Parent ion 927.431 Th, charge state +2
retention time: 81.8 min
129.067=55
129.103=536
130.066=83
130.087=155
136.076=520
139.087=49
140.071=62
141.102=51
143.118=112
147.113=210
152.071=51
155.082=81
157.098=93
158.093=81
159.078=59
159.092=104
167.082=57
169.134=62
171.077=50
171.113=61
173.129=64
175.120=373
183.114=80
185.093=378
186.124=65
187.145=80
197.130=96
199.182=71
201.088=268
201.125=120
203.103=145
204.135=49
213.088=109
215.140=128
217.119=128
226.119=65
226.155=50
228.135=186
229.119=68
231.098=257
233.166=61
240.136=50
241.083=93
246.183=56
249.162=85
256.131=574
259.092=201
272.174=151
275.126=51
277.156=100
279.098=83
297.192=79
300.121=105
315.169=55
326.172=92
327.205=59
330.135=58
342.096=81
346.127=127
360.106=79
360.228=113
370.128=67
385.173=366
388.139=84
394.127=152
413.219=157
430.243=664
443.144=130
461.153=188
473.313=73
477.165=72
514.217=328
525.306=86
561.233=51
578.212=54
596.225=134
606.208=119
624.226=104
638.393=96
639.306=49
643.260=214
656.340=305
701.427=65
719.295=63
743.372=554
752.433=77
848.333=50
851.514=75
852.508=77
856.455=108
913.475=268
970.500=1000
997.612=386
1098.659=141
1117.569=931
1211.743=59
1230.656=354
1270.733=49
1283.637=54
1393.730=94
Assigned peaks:
175.120  y1 +R
430.243  y4 +PSA
656.340  y6 +PE
743.372  y7 +S
856.455  y8 +I
913.475  y9 +G
970.500  y10 +G
1117.569  y11 +F
1230.656  y12 +L
1393.730  y13 +Y
231.098  b2 +TE
346.127  b3 +D
461.153  b4 +D
624.226  b5 +Y
158.093  y1-NH3
413.219  y4-NH3
639.306  y6-NH3
213.088  b2-H2O
443.144  b4-H2O
606.208  b5-H2O
719.295  b6-H2O
203.103  a2
596.225  a5
143.118  int(GI-CO)
157.098  int(SP-CO)
159.078  int(SA)
167.082  int(SP-H2O)
171.113  int(GI)
173.129  int(IS-CO)
183.114  int(IS-H2O)
185.093  int(SP)
201.125  int(IS)
228.135  int(GGI)
249.162  int(YL-CO)
256.131  int(PSA)
277.156  int(YL)
279.098  int(DY)
315.169  int(GGIS)
342.096  int(EDD-H2O)
360.106  int(EDD)
385.173  int(EPSA)
394.127  int(DDY)
136.076  imm. Y
Matches: {"TEDDYLFGGISPEPSAR": "99%"}
Formula: C81H120N20O30; Bond coverage: 12 of 16; From protein: Putative phosphoglucomutase (pgm, A0A6G7GY81); Species: Kuenenia stuttgartiensis; Order not shown by the fragments: T1-E2, P12-E13, P14-A16

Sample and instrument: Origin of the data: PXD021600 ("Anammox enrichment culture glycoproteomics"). Organisms in this study: Candidatus Kuenenia stuttgartensis and Candidatus Brocadia sapporoensis. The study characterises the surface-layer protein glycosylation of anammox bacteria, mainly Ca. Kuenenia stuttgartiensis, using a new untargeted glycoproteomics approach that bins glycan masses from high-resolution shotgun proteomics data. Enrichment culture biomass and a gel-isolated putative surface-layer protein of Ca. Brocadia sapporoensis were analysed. The sample: material: enrichment culture biomass. The proteins had been digested by trypsin. These are HCD spectra acquired on Q Exactive.